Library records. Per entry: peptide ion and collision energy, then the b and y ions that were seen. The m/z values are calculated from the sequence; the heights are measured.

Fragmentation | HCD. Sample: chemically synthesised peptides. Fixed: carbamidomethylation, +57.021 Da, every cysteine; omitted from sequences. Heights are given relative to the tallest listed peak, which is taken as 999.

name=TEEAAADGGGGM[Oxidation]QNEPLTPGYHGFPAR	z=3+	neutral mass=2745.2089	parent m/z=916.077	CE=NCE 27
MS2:
175.1190=70 (y(1))
231.0975=719 (b(2))
246.1561=30 (y(2))
342.6824=30 (y(6)++)
343.2088=230 (y(3))
360.1401=450 (b(3))
431.1772=320 (b(4))
452.7249=30 (y(8)++)
490.2773=70 (y(4))
501.2512=639 (y(9)++)
502.2144=190 (b(5))
547.2987=170 (y(5))
551.7751=220 (y(10)++)
573.2515=120 (b(6))
656.8435=440 (y(12)++)
684.3576=170 (y(6))
688.2784=100 (b(7))
802.3214=30 (b(9))
842.4155=80 (y(15)++)
847.4210=40 (y(7))
944.4440=70 (y(17)++)
972.9547=160 (y(18)++)
1001.4952=999 (y(9))
1029.9762=549 (y(20)++)
1087.4896=559 (y(21)++)
1102.5428=180 (y(10))
1123.0082=619 (y(22)++)
1158.5267=380 (y(23)++)
1194.0453=260 (y(24)++)
1258.5667=290 (y(25)++)
1312.6797=350 (y(12))
1434.5438=60 (b(15))
1441.7223=50 (y(13))
1555.7653=40 (y(14))

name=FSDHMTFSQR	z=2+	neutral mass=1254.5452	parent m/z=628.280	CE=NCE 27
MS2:
175.1190=180 (y(1))
235.1077=90 (b(2))
390.2096=170 (y(3))
453.7162=869 (y(7)++)
487.1936=270 (b(4))
511.2296=460 (y(8)++)
537.2780=260 (y(4))
554.7457=649 (y(9)++)
618.2341=290 (b(5))
638.3256=819 (y(5))
719.2817=120 (b(6))
769.3661=999 (y(6))
866.3502=60 (b(7))
906.4250=180 (y(7))
1021.4520=160 (y(8))
1108.4840=70 (y(9))

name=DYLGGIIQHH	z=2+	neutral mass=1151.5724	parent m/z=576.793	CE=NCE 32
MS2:
156.0768=230 (y(1))
279.0975=709 (b(2))
293.1357=260 (y(2))
352.6956=50 (y(6)++)
381.2063=110 (y(7)++)
392.1816=70 (b(3))
421.1942=140 (y(3))
437.7483=180 (y(8)++)
449.2031=20 (b(4))
506.2245=50 (b(5))
534.2783=280 (y(4))
619.3086=30 (b(6))
647.3624=60 (y(5))
704.3839=210 (y(6))
761.4053=999 (y(7))
874.4894=310 (y(8))

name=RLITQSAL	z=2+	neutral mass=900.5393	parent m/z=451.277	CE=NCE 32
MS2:
132.1019=907 (y(1))
203.1390=342 (y(2))
242.6657=26 (b(4)++)
270.1924=105 (b(2))
290.1711=39 (y(3))
306.6950=13 (b(5)++)
350.2110=39 (b(6)++)
383.2765=657 (b(3))
484.3242=618 (b(4))
612.3828=749 (b(5))
699.4148=999 (b(6))
770.4519=736 (b(7))

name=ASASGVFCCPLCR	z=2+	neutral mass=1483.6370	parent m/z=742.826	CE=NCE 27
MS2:
159.0764=50 (b(2))
175.1190=90 (y(1))
230.1135=30 (b(3))
317.1456=50 (b(4))
335.1496=70 (y(2))
374.1670=70 (b(5))
433.1775=20 (y(6)++)
448.2337=10 (y(3))
473.2354=100 (b(6))
506.7117=90 (y(7)++)
545.2864=260 (y(4))
556.2459=20 (y(8)++)
584.7567=20 (y(9)++)
620.3038=30 (b(7))
628.2726=90 (y(10)++)
663.7912=50 (y(11)++)
705.3171=250 (y(5))
707.3073=10 (y(12)++)
780.3345=10 (b(8))
865.3477=420 (y(6))
1012.4161=999 (y(7))
1111.4845=110 (y(8))
1168.5060=240 (y(9))
1255.5381=130 (y(10))
1326.5752=20 (y(11))

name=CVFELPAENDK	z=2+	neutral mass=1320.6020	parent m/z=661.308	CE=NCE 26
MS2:
147.1128=30 (y(1))
260.1064=609 (b(2))
262.1397=20 (y(2))
376.1827=60 (y(3))
407.1747=140 (b(3))
505.2253=30 (y(4))
536.2173=260 (b(4))
576.2624=20 (y(5))
649.3014=120 (b(5))
673.3151=919 (y(6))
786.3992=300 (y(7))
915.4418=280 (y(8))
1062.5103=999 (y(9))
1161.5786=30 (y(10))

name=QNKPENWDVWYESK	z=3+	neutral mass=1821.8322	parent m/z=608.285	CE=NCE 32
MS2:
147.1128=110 (y(1))
234.1448=539 (y(2))
243.1088=40 (b(2))
356.1747=20 (b(6)++)
356.6687=50 (y(5)++)
363.1874=270 (y(3))
371.2037=10 (b(3))
406.2029=30 (y(6)++)
449.2143=40 (b(7)++)
506.7278=60 (b(8)++)
526.2507=659 (y(4))
556.7560=20 (y(8)++)
649.3016=40 (b(10)++)
678.2988=60 (y(10)++)
711.3420=70 (b(6))
712.3301=999 (y(5))
726.8251=30 (y(11)++)
790.8726=50 (y(12)++)
811.3985=490 (y(6))
847.8941=20 (y(13)++)
926.4254=420 (y(7))
1012.4483=50 (b(8))
1111.5167=30 (b(9))
1112.5048=80 (y(8))
1226.5476=20 (y(9))
1452.6431=30 (y(11))

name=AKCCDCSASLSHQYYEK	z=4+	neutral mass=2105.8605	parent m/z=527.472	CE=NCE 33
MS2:
147.1128=490 (y(1))
200.1394=250 (b(2))
260.6040=20 (b(4)++)
276.1554=190 (y(2))
318.1174=260 (b(5)++)
360.1700=170 (b(3))
398.1328=20 (b(6)++)
434.2034=310 (y(6)++)
439.2187=240 (y(3))
477.7194=569 (y(7)++)
491.5540=20 (y(12)+++)
520.2006=150 (b(4))
534.2615=350 (y(8)++)
577.7775=999 (y(9)++)
602.2820=310 (y(4))
613.2960=609 (y(10)++)
635.2276=460 (b(5))
636.5834=20 (y(15)+++)
656.8120=470 (y(11)++)
679.2817=130 (y(16)+++)
730.3406=330 (y(5))
736.8274=100 (y(12)++)
794.3408=60 (y(13)++)
795.2582=60 (b(6))
867.3995=360 (y(6))
882.2903=70 (b(7))
954.4316=519 (y(7))
1067.5156=90 (y(8))
1154.5476=100 (y(9))
1225.5848=20 (y(10))

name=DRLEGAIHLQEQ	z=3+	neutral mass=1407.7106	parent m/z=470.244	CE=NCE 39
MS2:
147.0764=380 (y(1))
272.1353=150 (b(2))
286.1454=20 (b(5)++)
321.6639=10 (b(6)++)
385.2194=110 (b(3))
446.7354=869 (b(8)++)
503.2774=150 (b(9)++)
514.2620=100 (b(4))
567.3067=130 (b(10)++)
571.2834=160 (b(5))
631.8280=40 (b(11)++)
642.3206=250 (b(6))
755.4046=999 (b(7))
892.4636=160 (b(8))
1005.5476=30 (b(9))

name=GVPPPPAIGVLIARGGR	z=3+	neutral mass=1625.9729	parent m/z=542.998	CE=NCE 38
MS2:
157.0972=20 (b(2))
175.1190=30 (y(1))
289.1619=20 (y(3))
449.7827=80 (y(9)++)
506.3247=100 (y(10)++)
541.8433=160 (y(11)++)
590.3697=899 (y(12)++)
629.3842=10 (y(6))
638.8961=999 (y(13)++)
687.4224=330 (y(14)++)
735.9488=60 (y(15)++)
742.4683=30 (y(7))
898.5581=30 (y(9))
1179.7321=30 (y(12))
1276.7848=20 (y(13))

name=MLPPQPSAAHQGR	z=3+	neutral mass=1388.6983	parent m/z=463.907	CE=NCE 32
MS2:
175.1190=150 (y(1))
232.1404=90 (y(2))
245.1318=140 (b(2))
249.1326=200 (y(4)++)
284.6512=50 (y(5)++)
360.1990=260 (y(3))
363.6857=60 (y(7)++)
412.2121=519 (y(8)++)
497.2579=110 (y(4))
524.7678=170 (y(10)++)
568.2950=70 (y(5))
573.2941=759 (y(11)++)
639.3322=80 (y(6))
726.3641=130 (y(7))
823.4169=999 (y(8))
951.4755=70 (y(9))
1048.5283=60 (y(10))

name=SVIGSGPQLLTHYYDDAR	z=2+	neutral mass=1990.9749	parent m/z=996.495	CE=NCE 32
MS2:
175.1190=130 (y(1))
187.1077=400 (b(2))
246.1561=999 (y(2))
300.1918=40 (b(3))
357.2133=40 (b(4))
361.1830=280 (y(3))
476.2100=130 (y(4))
639.2733=200 (y(5))
726.3781=40 (b(8))
746.3650=420 (y(12)++)
774.8757=400 (y(13)++)
802.3366=450 (y(6))
818.3917=210 (y(14)++)
839.4622=100 (b(9))
846.9025=549 (y(15)++)
903.4445=679 (y(16)++)
939.3955=539 (y(7))
1040.4432=899 (y(8))
1153.5272=719 (y(9))
1190.6528=40 (b(12))
1266.6113=260 (y(10))
1491.7227=260 (y(12))
1548.7441=160 (y(13))
1635.7761=50 (y(14))
1692.7976=140 (y(15))
1746.8334=120 (b(16))

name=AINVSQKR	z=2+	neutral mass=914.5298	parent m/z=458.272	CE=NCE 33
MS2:
175.1190=260 (y(1))
185.1284=170 (b(2))
299.1714=160 (b(3))
303.2139=30 (y(2))
309.1901=40 (y(5)++)
366.2116=150 (y(6)++)
422.7536=50 (y(7)++)
431.2725=40 (y(3))
518.3045=490 (y(4))
617.3729=270 (y(5))
731.4158=999 (y(6))
741.4254=20 (b(7))